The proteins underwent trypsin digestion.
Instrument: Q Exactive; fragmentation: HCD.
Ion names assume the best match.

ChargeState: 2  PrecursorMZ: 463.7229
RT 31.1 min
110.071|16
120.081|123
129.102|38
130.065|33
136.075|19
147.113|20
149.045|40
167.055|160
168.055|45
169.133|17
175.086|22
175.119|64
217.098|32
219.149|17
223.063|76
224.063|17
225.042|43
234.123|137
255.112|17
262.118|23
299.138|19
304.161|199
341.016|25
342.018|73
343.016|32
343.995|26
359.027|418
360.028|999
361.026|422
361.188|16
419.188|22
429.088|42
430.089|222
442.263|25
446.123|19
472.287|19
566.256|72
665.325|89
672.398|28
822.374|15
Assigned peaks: imm. F 120.08, y1+ 175.12, a2+ 234.12, b2+ 262.12, y2+ 304.16, b3+ 361.19, y3+ 419.19, y4+ 566.26, y5+ 665.33
ID: NFVFDER (prob. 99%)
Elemental formula: C42H59N11O13 | Calculated mass: 925.4294 Da | Matched intensity: 20% | Observed mass: 925.431 Da